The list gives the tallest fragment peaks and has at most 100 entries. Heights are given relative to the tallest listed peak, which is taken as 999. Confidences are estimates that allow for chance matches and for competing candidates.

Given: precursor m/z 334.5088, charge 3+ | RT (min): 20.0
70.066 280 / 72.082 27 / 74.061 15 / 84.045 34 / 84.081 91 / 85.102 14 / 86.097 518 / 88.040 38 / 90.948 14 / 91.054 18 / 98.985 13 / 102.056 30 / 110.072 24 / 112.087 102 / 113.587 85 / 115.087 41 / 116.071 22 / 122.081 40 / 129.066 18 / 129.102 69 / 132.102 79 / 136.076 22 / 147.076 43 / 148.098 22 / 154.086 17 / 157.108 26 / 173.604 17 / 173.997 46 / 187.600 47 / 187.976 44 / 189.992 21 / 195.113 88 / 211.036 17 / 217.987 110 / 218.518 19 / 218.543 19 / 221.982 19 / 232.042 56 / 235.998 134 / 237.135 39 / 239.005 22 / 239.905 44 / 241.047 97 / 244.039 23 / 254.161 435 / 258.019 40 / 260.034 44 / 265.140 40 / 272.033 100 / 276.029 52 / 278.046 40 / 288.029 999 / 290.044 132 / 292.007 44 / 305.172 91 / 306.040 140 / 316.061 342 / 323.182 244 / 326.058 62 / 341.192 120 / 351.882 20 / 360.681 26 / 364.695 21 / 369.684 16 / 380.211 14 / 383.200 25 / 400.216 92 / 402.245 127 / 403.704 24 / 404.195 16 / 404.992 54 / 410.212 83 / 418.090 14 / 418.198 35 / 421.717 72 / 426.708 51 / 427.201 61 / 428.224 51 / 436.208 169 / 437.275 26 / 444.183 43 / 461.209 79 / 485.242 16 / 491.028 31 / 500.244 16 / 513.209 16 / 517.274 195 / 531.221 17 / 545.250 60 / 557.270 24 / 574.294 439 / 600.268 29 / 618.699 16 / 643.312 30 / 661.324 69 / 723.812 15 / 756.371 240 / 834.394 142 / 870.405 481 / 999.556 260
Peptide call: RPSSGDRNL
Match probability: 0.99
Other candidates: n/a
Mods: none | Formula: C39H68N16O15 | Calculated monoisotopic mass: 1000.5050 Da | Precursor mass error: -0.4 ppm | Matched intensity: 43% | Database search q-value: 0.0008 | Protein's organism: Homo sapiens | Neutral mass: 1000.505 Da
Labelled peaks:
- 70.066: imm P
- 86.097: imm L/I
- 88.040: imm D
- 112.087: imm R-NH3
- 132.102: y1
- 237.135: b2-NH3
- 254.161: b2
- 323.182: b3-H2O
- 341.192: b3
- 369.684: b7-H2O^2
- 402.245: y3
- 410.212: b4-H2O
- 426.708: b8-H2O^2
- 427.201: b8-NH3^2
- 428.224: b4
- 485.242: b5
- 500.244: y4-NH3
- 517.274: y4
- 557.270: y5-NH3
- 574.294: y5
- 600.268: b6
- 643.312: y6-H2O
- 661.324: y6
- 756.371: b7
- 870.405: b8

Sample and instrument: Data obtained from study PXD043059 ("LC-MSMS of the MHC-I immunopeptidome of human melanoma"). In terms of species, the sample is from Homo sapiens. Recorded for this sample: extract: MHC class I immunoprecipitated peptides. Measurement was carried out with no protease digestion. Instrument for these spectra: orbitrap.